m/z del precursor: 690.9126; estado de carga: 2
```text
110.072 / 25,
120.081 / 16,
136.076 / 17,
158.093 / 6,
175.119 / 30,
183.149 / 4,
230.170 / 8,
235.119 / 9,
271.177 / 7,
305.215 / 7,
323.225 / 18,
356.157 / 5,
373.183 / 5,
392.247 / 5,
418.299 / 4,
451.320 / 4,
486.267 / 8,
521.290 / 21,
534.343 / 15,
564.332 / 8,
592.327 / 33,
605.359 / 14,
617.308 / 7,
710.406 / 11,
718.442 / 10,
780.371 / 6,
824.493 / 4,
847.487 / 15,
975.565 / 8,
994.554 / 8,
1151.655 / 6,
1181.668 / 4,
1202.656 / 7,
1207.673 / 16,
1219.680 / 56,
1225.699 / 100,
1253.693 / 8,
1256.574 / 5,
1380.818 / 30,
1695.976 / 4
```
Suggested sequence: (tmtpro)-TGAALEFVLR (very strong)
Elemental formula: C57[13C]7H106N14[15N]2O17 | Explained intensity: 29% | Cleavages seen: 6 of 9 | From protein: Collagen alpha-3(VI) chain (COL6A3, P12111) | Taxon: Homo sapiens | Observed mass: 1379.811 Da
Peak labels:
- 120.081: imm(F)
- 158.093: y1-NH3
- 175.119: y1
- 271.177: y2-NH3
- 305.215: tag ion
- 534.343: y4
- 605.359: b4
- 718.442: b5
- 847.487: b6
- 975.565: y9
- 994.554: b7
- 1380.818: parent

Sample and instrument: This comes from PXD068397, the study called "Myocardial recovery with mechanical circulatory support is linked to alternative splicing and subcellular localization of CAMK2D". Sample organism: Homo sapiens. Protease used: trypsin. Which instrument? Q Exactive HF-X. The peak lists were processed by MaxQuant, which moves fragments of known charge to their 1+ m/z.